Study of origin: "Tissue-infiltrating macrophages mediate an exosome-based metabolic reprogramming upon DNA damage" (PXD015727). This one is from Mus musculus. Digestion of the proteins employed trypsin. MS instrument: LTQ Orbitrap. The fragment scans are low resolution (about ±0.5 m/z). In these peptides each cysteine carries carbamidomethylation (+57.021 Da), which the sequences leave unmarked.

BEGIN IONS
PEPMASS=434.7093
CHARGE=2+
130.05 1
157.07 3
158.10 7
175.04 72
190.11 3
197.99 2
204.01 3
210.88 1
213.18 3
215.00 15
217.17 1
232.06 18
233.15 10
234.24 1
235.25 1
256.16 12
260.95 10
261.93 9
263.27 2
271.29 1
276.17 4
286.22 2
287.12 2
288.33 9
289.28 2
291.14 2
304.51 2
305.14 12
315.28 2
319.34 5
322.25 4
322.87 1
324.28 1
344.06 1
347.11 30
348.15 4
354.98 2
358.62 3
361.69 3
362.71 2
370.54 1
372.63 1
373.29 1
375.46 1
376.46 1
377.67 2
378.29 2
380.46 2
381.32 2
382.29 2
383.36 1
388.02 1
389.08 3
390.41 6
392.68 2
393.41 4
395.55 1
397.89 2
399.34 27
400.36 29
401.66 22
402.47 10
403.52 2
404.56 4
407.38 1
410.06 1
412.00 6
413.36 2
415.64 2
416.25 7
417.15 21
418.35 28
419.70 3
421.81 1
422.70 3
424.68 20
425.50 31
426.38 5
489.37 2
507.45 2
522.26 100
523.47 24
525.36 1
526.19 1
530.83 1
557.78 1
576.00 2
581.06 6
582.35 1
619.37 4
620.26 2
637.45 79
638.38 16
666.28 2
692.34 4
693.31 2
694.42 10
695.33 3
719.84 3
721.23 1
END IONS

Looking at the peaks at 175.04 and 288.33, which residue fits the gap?
The difference is 113.29, which corresponds to leucine or isoleucine (L/I), residue mass 113.08.

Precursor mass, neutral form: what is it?
The expression (m/z − 1.00728) × 2 evaluates to 867.404 Da.

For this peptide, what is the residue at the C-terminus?
R, that is, arginine.

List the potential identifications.
ACDPHLR (almost certain)

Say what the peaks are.
y4 = 522.26; y5 = 637.45; y1 = 175.04; b3 = 347.11; y6^2 = 399.34; b2 = 232.06; y5 M+1 = 638.38; b6 = 694.42; y2 = 288.33; a4 = 416.25; y1-NH3 = 158.10; y5-H2O = 619.37; b6 M+1 = 695.33; y1-H2O = 157.07; a2 = 204.01; y5-H2O M+1 = 620.26

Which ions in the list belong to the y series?
y1, y2, y4, y5 and y6.